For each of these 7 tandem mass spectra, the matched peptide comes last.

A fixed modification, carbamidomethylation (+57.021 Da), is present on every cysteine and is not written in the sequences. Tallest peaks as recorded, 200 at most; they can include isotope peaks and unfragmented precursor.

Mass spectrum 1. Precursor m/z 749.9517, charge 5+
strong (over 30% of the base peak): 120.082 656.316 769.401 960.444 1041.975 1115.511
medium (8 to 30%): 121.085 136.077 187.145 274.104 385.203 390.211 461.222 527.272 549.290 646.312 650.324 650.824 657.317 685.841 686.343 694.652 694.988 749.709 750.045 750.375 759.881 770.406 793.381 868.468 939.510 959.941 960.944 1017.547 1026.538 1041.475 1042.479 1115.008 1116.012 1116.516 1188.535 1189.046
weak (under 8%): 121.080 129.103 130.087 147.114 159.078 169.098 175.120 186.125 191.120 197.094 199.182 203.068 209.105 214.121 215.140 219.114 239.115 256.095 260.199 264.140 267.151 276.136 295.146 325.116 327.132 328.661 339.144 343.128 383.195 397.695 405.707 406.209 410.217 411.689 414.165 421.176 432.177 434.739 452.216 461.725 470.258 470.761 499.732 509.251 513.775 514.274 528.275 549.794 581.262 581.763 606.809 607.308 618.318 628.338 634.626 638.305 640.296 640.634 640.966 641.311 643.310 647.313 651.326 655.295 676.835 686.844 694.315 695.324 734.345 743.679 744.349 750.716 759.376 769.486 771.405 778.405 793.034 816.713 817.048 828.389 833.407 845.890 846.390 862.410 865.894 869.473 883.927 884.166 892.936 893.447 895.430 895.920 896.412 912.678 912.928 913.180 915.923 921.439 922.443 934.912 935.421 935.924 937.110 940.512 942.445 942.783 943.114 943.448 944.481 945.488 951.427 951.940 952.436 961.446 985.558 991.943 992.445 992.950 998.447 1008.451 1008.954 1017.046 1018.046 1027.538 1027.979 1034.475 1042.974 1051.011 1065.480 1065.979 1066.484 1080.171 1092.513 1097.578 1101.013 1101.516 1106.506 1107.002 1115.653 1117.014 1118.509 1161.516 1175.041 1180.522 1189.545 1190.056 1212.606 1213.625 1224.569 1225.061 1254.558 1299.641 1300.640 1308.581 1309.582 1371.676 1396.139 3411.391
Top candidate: VNSHAHFQPEEEREVEYFFASDASAVIEHTNR
Chance of being right: 0.99
Precursor mass error: +0.7 ppm
Share of listed intensity explained: 72%
Bonds covered: 22 of 31
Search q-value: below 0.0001
Identified fragments: F immonium at 120.082 | F immonium 13C at 121.085 | Y immonium at 136.077 | internal AS at 159.078 | y1 at 175.120 | a2 at 186.125 | internal FA-CO at 191.120 | b2-NH3 at 197.094 | internal SD at 203.068 | internal HA at 209.105 | b2 at 214.121 | internal FA at 219.114 | internal HT at 239.115 | internal ASD-H2O at 256.095 | y4++ at 264.140 | internal FF-CO at 267.151 | internal ASD at 274.104 | internal FQ at 276.136 | internal FF at 295.146 | y5++ at 328.661 | internal NSH at 339.144 | y6++ at 385.203 | y3 at 390.211 | internal FASD at 421.176 | y7++ at 434.739 | b8-H2O++ at 452.216 | b8++ at 461.222 | b8++ 13C at 461.725 | y8++ at 470.258 | y8++ 13C at 470.761 | b5 at 509.251 | y9++ at 513.775 | y9++ 13C at 514.274 | y4 at 527.272 | y4 13C at 528.275 | y10++ at 549.290 | y10++ 13C at 549.794 | y11++ at 606.809 | y11++ 13C at 607.308 | a6 at 618.318 | y5-H2O at 638.305 | b16+++ at 640.296 | b16+++ 13C at 640.634 | b16+++ 13C2 at 640.966 | y12-H2O++ at 641.311 | b6 at 646.312 | b6 13C at 647.313 | y12++ at 650.324 | y12++ 13C at 650.824 | y12++ 13C2 at 651.326 | y5 at 656.316 | y5 13C at 657.317 | y13-H2O++ at 676.835 | y13++ at 685.841 | y13++ 13C at 686.343 | y13++ 13C2 at 686.844 | b12-H2O++ at 694.315 | b17+++ at 694.652 | b17+++ 13C at 694.988 | b17+++ 13C2 at 695.324 | b18+++ at 743.679 | y14++ at 759.376 | y14++ 13C at 759.881 | y6 at 769.401 | y6 13C at 770.406 | y6 13C2 at 771.405 | b7 at 793.381 | b14++ at 845.890 | b14++ 13C at 846.390 | y7 at 868.468 | y7 13C at 869.473 | a8 at 893.447 | b15++ at 895.430 | b8 at 921.439 | b8 13C at 922.443 | y8 at 939.510 | y8 13C at 940.512 | y24+++ at 942.445 | y24+++ 13C at 942.783 | y24+++ 13C2 at 943.114 | y24+++ 13C3 at 943.448 | b16-NH3++ at 951.427 | b16++ at 959.941 | b16++ 13C at 960.444 | b16++ 13C2 at 960.944 | b16++ 13C3 at 961.446 | y9 at 1026.538 | y9 13C at 1027.538 | b17++ at 1041.475 | b17++ 13C at 1041.975 | b17++ 13C2 at 1042.479 | b17++ 13C3 at 1042.974 | y10 at 1097.578 | b18-NH3++ at 1106.506 | b18-NH3++ 13C at 1107.002 | b18++ at 1115.008 | b18++ 13C at 1115.511 | b18++ 13C2 at 1116.012 | b18++ 13C3 at 1116.516 | b19++ at 1188.535 | b19++ 13C at 1189.046 | b19++ 13C2 at 1189.545 | b19++ 13C3 at 1190.056 | y11 at 1212.606 | y12 at 1299.641 | y12 13C at 1300.640

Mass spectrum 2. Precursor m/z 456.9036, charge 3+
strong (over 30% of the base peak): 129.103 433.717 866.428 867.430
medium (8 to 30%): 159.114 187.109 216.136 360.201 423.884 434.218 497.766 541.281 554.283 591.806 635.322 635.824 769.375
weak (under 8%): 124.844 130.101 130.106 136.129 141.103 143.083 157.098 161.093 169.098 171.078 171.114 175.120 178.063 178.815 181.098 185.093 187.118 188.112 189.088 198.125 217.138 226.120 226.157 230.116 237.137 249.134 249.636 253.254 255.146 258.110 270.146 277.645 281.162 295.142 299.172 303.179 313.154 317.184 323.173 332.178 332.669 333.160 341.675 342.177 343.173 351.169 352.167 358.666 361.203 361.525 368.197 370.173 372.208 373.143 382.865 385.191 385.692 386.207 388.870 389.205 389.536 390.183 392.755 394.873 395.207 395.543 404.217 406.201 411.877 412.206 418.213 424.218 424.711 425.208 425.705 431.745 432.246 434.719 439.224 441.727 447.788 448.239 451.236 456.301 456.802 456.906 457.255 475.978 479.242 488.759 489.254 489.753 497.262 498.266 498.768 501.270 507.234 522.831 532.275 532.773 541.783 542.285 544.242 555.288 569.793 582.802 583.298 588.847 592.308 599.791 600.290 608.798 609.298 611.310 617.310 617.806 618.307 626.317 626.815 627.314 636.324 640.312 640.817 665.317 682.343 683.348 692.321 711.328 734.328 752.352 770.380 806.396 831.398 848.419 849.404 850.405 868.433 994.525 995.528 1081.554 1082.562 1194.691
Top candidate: VSTSKPSQGHGQR
Chance of being right: 0.99
Precursor mass error: -1.2 ppm
Share of listed intensity explained: 77%
Bonds covered: 12 of 12
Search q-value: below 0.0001
Identified fragments: internal PS-CO at 157.098 | a2 at 159.114 | internal ST-CO at 161.093 | b2-H2O at 169.098 | internal ST-H2O at 171.078 | y1 at 175.120 | internal PS at 185.093 | b2 at 187.109 | b2 13C at 188.112 | internal ST at 189.088 | internal SK-H2O at 198.125 | internal SK at 216.136 | internal SK 13C at 217.138 | internal KP at 226.157 | y4++ at 249.134 | y4++ 13C at 249.636 | b3-H2O at 270.146 | y5++ at 277.645 | internal PSQ-H2O at 295.142 | internal TSK-H2O at 299.172 | y2 at 303.179 | internal PSQ at 313.154 | internal TSK at 317.184 | y6-NH3++ at 333.160 | y6++ at 341.675 | y6++ 13C at 342.177 | y3-NH3 at 343.173 | y3 at 360.201 | y3 13C at 361.203 | internal PSQG at 370.173 | y7++ at 385.191 | y7++ 13C at 385.692 | y11+++ at 394.873 | y11+++ 13C at 395.207 | y11+++ 13C2 at 395.543 | internal STSK at 404.217 | y12+++ at 423.884 | y12+++ 13C at 424.218 | y8-H2O++ at 424.711 | y8-NH3++ at 425.208 | y8++ at 433.717 | y8++ 13C at 434.218 | y8++ 13C2 at 434.719 | precursor-NH3+++ at 451.236 | precursor+++ at 456.906 | y9-H2O++ at 488.759 | y9-NH3++ at 489.254 | y9-NH3++ 13C at 489.753 | y4 at 497.262 | y9++ at 497.766 | y9++ 13C at 498.266 | y9++ 13C2 at 498.768 | internal PSQGH at 507.234 | y10-H2O++ at 532.275 | y10-H2O++ 13C at 532.773 | y10++ at 541.281 | y10++ 13C at 541.783 | y10++ 13C2 at 542.285 | y5 at 554.283 | y5 13C at 555.288 | y11-H2O++ at 582.802 | y11++ at 591.806 | y11++ 13C at 592.308 | y12-H2O++ at 626.317 | y12-H2O++ 13C at 626.815 | y12-H2O++ 13C2 at 627.314 | y12++ at 635.322 | y12++ 13C at 635.824 | y12++ 13C2 at 636.324 | y6-NH3 at 665.317 | y6 at 682.343 | y6 13C at 683.348 | y7-NH3 at 752.352 | y7 at 769.375 | y7 13C at 770.380 | y8-H2O at 848.419 | y8-NH3 at 849.404 | y8-NH3 13C at 850.405 | y8 at 866.428 | y8 13C at 867.430 | y8 13C2 at 868.433 | y9 at 994.525 | y9 13C at 995.528 | y10 at 1081.554 | y10 13C at 1082.562

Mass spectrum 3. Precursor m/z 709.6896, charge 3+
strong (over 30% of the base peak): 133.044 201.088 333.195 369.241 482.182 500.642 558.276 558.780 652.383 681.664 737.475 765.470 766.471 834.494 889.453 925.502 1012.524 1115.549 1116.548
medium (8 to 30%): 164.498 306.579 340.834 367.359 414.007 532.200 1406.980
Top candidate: AEVRPVLCSPEDQAELWK
Chance of being right: 0.90
Precursor mass error: +0.2 ppm
Share of listed intensity explained: 60%
Bonds covered: 7 of 17
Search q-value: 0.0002
Identified fragments: C(cam) immonium at 133.044 | b2 at 201.088 | y2 at 333.195 | y9++ at 558.276 | b6 at 652.383 | a7 at 737.475 | b7 at 765.470 | b7 13C at 766.471 | y7 at 889.453 | b8 at 925.502 | b9 at 1012.524 | y9 at 1115.549 | y9 13C at 1116.548

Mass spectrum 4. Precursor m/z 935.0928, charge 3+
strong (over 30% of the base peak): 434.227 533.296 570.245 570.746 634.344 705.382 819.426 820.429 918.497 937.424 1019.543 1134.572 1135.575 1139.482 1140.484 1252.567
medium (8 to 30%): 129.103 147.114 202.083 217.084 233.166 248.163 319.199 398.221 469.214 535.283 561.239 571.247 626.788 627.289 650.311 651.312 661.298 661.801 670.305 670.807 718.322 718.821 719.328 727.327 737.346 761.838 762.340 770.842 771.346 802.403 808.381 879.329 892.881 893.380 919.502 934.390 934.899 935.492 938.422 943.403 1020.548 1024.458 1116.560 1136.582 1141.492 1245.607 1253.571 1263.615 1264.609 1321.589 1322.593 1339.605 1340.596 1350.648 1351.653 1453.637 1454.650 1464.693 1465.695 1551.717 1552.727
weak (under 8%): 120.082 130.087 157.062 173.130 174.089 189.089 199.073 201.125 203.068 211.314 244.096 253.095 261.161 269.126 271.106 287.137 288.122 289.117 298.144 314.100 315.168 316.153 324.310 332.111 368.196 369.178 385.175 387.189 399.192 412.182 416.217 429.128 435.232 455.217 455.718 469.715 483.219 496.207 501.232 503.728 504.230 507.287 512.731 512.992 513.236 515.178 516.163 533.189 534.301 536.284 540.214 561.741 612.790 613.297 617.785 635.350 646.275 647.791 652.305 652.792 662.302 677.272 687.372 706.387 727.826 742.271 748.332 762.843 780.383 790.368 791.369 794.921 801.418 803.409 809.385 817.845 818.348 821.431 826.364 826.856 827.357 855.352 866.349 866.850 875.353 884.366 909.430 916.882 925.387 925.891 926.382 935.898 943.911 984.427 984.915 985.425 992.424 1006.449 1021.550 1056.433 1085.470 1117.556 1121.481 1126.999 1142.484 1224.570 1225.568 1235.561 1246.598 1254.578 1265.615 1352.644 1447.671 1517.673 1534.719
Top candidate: LFHHDSAESDLSNSEDTVNATVDATK
Chance of being right: 0.99
Precursor mass error: -0.5 ppm
Share of listed intensity explained: 87%
Bonds covered: 24 of 25
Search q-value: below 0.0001
Identified fragments: F immonium at 120.082 | y1-H2O at 129.103 | y1-NH3 at 130.087 | y1 at 147.114 | internal LS-CO at 173.130 | internal SN-CO at 174.089 | internal ES-CO at 189.089 | internal ES-H2O at 199.073 | internal LS at 201.125 | internal SN at 202.083 | internal DS at 203.068 | internal ES at 217.084 | a2 at 233.166 | y2 at 248.163 | internal HD at 253.095 | b2 at 261.161 | internal NAT-H2O at 269.126 | internal SNS-H2O at 271.106 | internal NAT at 287.137 | internal SAE at 288.122 | internal SNS at 289.117 | internal SDL-H2O at 298.144 | internal ESD-H2O at 314.100 | internal LSN at 315.168 | internal SDL at 316.153 | y3 at 319.199 | internal ESD at 332.111 | b6++ at 369.178 | internal ATVD at 387.189 | b3 at 398.221 | y4-H2O at 416.217 | y4 at 434.227 | y4 13C at 435.232 | b8++ at 469.214 | b8++ 13C at 469.715 | b9-H2O++ at 503.728 | b9-H2O++ 13C at 504.230 | a4 at 507.287 | b9++ at 512.731 | b9++ 13C at 513.236 | y5 at 533.296 | y5 13C at 534.301 | b4 at 535.283 | b4 13C at 536.284 | b10-H2O++ at 561.239 | b10-H2O++ 13C at 561.741 | b10++ at 570.245 | b10++ 13C at 570.746 | b10++ 13C2 at 571.247 | b11-H2O++ at 617.785 | b11++ at 626.788 | b11++ 13C at 627.289 | y6 at 634.344 | y6 13C at 635.350 | b5 at 650.311 | b5 13C at 651.312 | b12-H2O++ at 661.298 | b12-H2O++ 13C at 661.801 | b12-H2O++ 13C2 at 662.302 | b12++ at 670.305 | b12++ 13C at 670.807 | y7-H2O at 687.372 | y7 at 705.382 | y7 13C at 706.387 | b13-H2O++ at 718.322 | b13-H2O++ 13C at 718.821 | b13-H2O++ 13C2 at 719.328 | b13++ at 727.327 | b13++ 13C at 727.826 | b6 at 737.346 | b14-H2O++ at 761.838 | b14-H2O++ 13C at 762.340 | b14-H2O++ 13C2 at 762.843 | b14++ at 770.842 | b14++ 13C at 771.346 | a7 at 780.383 | b7-H2O at 790.368 | b7-H2O 13C at 791.369 | y8-H2O at 801.418 | y8-NH3 at 802.403 | y8-NH3 13C at 803.409 | b7 at 808.381 | b7 13C at 809.385 | y8 at 819.426 | y8 13C at 820.429 | y8 13C2 at 821.431 | b15-H2O++ at 826.364 | b15-NH3++ at 826.856 | b15-NH3++ 13C at 827.357 | b16-NH3++ at 884.366 | b16++ at 892.881 | b16++ 13C at 893.380 | a8 at 909.430 | y9 at 918.497 | y9 13C at 919.502 | b8 at 937.424 | b8 13C at 938.422 | b17++ at 943.403 | b17++ 13C at 943.911 | b18-NH3++ at 984.427 | b9-H2O at 1006.449 | y10 at 1019.543 | y10 13C at 1020.548 | y10 13C2 at 1021.550 | b9 at 1024.458 | b20++ at 1085.470 | y11-H2O at 1116.560 | y11-H2O 13C at 1117.556 | b10-H2O at 1121.481 | b21-H2O++ at 1126.999 | y11 at 1134.572 | y11 13C at 1135.575 | y11 13C2 at 1136.582 | b10 at 1139.482 | b10 13C at 1140.484 | b10 13C2 at 1141.492 | a11 at 1224.570 | a11 13C at 1225.568 | y12-H2O at 1245.607 | b11 at 1252.567 | b11 13C at 1253.571 | b11 13C2 at 1254.578 | y12 at 1263.615 | y12 13C at 1264.609 | y12 13C2 at 1265.615 | b12-H2O at 1321.589 | b12-H2O 13C at 1322.593 | b12 at 1339.605 | y13 at 1350.648 | y13 13C at 1351.653 | y14-NH3 at 1447.671 | b13 at 1453.637 | b13 13C at 1454.650 | y14 at 1464.693 | y14 13C at 1465.695 | y15 at 1551.717 | y15 13C at 1552.727

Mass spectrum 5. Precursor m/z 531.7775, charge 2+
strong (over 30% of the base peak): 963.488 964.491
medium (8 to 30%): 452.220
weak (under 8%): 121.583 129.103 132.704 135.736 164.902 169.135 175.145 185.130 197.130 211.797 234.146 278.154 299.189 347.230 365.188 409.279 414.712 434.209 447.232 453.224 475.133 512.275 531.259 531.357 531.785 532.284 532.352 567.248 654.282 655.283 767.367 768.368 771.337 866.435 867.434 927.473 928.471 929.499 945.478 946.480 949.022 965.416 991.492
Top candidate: VPVEPSSYGK
Chance of being right: 0.85
Precursor mass error: +1.1 ppm
Share of listed intensity explained: 73%
Bonds covered: 3 of 9
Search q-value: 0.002
Identified fragments: y1-H2O at 129.103 | a2 at 169.135 | b2 at 197.130 | y7 at 767.367 | y7 13C at 768.368 | y8 at 866.435 | y8 13C at 867.434 | y9-H2O at 945.478 | y9-H2O 13C at 946.480 | y9 at 963.488 | y9 13C at 964.491

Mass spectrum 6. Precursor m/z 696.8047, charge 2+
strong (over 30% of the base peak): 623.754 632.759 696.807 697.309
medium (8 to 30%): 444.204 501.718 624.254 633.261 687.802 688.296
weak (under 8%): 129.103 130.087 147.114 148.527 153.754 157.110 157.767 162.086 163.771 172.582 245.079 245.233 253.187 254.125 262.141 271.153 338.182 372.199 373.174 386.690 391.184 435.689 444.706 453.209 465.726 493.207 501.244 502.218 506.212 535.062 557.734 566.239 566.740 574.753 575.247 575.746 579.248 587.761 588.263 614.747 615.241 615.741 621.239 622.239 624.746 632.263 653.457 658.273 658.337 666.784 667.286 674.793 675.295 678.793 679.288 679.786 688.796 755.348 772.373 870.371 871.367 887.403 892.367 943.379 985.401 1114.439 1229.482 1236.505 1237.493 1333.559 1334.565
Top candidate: RNTERDDDEDK
Chance of being right: 0.99
Precursor mass error: +2.5 ppm
Share of listed intensity explained: 76%
Bonds covered: 9 of 10
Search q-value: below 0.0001
Identified fragments: y1-H2O at 129.103 | y1-NH3 at 130.087 | y1 at 147.114 | internal DE at 245.079 | b2-NH3 at 254.125 | y2 at 262.141 | b2 at 271.153 | b3 at 372.199 | y3-H2O at 373.174 | b6++ at 386.690 | y3 at 391.184 | b7-NH3++ at 435.689 | b7++ at 444.204 | b7++ 13C at 444.706 | b8-NH3++ at 493.207 | b4 at 501.244 | b8++ at 501.718 | b8++ 13C at 502.218 | y4 at 506.212 | b9++ at 566.239 | b9++ 13C at 566.740 | b10-H2O++ at 614.747 | b10-NH3++ at 615.241 | b10-NH3++ 13C at 615.741 | y5 at 621.239 | y5 13C at 622.239 | b10++ at 623.754 | b10++ 13C at 624.254 | precursor-H2O++ at 687.802 | precursor-NH3++ at 688.296 | precursor-NH3++ 13C at 688.796 | precursor++ at 696.807 | precursor++ 13C at 697.309 | b6-NH3 at 755.348 | b6 at 772.373 | b7-NH3 at 870.371 | b7-NH3 13C at 871.367 | b7 at 887.403 | y7 at 892.367 | b8-NH3 at 985.401 | b9-NH3 at 1114.439 | b10-NH3 at 1229.482 | y10 at 1236.505

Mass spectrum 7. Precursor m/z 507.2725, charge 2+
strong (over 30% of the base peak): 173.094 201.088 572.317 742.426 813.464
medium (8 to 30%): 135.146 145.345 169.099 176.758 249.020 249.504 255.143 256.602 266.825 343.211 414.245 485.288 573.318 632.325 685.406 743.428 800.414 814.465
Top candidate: AEAGISAAPAR
Chance of being right: 0.99
Precursor mass error: +0.3 ppm
Share of listed intensity explained: 78%
Bonds covered: 7 of 10
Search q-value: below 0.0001
Identified fragments: internal AP at 169.099 | a2 at 173.094 | b2 at 201.088 | y3 at 343.211 | y4 at 414.245 | y5 at 485.288 | y6 at 572.317 | y6 13C at 573.318 | y7 at 685.406 | y8 at 742.426 | y8 13C at 743.428 | y9 at 813.464 | y9 13C at 814.465

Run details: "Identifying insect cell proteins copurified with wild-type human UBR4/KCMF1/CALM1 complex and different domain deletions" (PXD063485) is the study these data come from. The sample comes from Trichoplusia ni. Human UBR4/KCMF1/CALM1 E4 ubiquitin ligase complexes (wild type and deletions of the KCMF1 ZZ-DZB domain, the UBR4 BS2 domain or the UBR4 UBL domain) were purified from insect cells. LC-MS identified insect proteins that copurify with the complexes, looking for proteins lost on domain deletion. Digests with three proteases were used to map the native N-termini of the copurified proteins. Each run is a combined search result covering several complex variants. Experimental condition: strain: High Five cells; material: purified recombinant human UBR4/KCMF1/CALM1 complex with copurified insect proteins; extract: HisTrap affinity and size-exclusion purification. Protein cleavage by trypsin. Fragmentation was carried out by HCD, with Orbitrap Exploris 480 as the instrument.